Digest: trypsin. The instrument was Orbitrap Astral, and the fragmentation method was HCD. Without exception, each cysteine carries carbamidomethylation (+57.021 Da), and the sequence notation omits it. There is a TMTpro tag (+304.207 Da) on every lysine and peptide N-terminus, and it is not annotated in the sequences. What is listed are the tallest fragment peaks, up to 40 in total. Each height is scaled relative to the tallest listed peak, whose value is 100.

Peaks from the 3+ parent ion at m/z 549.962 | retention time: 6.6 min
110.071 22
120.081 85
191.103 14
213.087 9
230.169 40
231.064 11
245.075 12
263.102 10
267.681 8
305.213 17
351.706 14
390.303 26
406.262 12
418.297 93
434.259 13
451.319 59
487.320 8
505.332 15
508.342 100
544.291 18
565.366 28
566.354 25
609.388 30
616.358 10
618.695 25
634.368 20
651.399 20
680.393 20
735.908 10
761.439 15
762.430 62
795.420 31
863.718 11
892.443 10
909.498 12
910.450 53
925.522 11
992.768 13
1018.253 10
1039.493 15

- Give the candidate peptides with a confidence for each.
    LFDDDETGK - 99%

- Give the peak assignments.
  120.08 imm F, 245.08 int DE, 263.10 int FD, 305.21 cleaved tag, 390.30 a1, 418.30 b1, 451.32 y1, 508.34 y2, 544.29 precursor-NH3+++, 565.37 b2, 609.39 y3, 680.39 b3, 795.42 b4, 892.44 b5-H2O, 910.45 b5, 1039.49 b6

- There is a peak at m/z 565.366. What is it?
  The peak at m/z 565.366 is assigned to b2, which represents the first 2 residues (LF), charge 1+.

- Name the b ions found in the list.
  b1, b2, b3, b4, b5 and b6.

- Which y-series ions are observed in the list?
  y1, y2 and y3.